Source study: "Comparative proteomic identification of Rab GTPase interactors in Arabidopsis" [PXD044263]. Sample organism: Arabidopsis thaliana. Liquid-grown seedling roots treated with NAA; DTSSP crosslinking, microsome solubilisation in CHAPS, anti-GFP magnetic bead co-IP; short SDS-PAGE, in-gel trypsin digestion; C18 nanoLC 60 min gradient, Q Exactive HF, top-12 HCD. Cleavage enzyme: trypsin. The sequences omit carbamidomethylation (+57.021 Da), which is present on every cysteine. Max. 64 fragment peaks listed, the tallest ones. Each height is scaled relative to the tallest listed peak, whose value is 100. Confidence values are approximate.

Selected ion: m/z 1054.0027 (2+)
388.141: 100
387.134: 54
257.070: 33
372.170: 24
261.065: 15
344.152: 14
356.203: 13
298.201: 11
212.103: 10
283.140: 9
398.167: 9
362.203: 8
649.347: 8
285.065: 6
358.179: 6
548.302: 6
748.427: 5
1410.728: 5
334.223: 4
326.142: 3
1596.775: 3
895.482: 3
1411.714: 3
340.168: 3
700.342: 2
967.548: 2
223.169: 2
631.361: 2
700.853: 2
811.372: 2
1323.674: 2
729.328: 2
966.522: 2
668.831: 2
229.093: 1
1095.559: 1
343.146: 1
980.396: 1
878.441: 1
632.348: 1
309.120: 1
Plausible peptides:
#1 NNPNADASTQQAFVTSVTNK, probability 90%
Modifications: none
Chemical formula: C87H139N27O34
Calculated mass: 2105.9978 Da
Explained intensity: 12%
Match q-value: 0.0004
Taxon: Arabidopsis thaliana
Neutral mass: 2105.991 Da
Order not fixed by the main ion series: N4-A5, D6-A7, T9-Q11, S16-V17, T18-K20
Fragment matches:
* 362.203 = y(3)
* 649.347 = y(6)
* 548.302 = y(5)
* 748.427 = y(7)
* 1410.728 = y(13)
* 326.142 = b(3)
* 1596.775 = y(15)
* 895.482 = y(8)
* 1323.674 = y(12)
* 966.522 = y(9)
* 229.093 = b(2)
* 309.120 = b(3)-NH3